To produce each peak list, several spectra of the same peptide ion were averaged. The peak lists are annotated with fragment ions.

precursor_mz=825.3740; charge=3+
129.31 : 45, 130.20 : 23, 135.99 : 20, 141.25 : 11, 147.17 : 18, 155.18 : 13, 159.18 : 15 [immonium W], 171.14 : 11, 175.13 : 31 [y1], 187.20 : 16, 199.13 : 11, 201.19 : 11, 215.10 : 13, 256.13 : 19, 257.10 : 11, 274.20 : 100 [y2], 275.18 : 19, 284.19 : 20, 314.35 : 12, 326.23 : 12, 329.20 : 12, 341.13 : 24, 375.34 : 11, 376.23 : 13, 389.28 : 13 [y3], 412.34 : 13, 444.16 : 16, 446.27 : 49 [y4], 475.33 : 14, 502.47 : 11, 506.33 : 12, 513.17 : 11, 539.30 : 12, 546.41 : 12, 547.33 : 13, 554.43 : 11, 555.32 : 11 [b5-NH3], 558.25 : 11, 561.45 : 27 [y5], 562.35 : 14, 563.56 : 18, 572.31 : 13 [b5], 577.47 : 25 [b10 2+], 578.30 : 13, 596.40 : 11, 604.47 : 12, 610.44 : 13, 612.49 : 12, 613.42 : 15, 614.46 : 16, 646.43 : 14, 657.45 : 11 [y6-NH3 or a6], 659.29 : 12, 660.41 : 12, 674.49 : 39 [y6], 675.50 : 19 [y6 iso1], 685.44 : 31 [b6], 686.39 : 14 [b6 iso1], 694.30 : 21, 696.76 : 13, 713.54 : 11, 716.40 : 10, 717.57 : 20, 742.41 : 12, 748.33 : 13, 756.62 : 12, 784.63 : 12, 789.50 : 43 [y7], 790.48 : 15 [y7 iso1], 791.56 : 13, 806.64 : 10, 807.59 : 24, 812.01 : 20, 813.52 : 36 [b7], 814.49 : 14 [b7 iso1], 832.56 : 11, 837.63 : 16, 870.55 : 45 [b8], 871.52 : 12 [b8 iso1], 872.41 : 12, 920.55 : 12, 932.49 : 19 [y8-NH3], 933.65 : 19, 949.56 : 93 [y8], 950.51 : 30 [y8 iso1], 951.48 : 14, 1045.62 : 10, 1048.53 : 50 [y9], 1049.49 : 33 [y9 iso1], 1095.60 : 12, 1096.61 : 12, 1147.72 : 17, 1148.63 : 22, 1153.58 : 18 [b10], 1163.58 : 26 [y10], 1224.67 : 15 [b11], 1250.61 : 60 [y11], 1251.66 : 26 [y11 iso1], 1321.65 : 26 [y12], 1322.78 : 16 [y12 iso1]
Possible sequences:
1. KPAC[+57.0215]DIQGPWASDVC[+57.0215]DIDGDVR - 0.99
Theoretical neutral mass: 2473.1002 Da
Bonds covered: 16 of 21

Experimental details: Sampled organism(s): Zea mays. Fragmentation mode: HCD. Fragment m/z values are accurate only to about 0.5.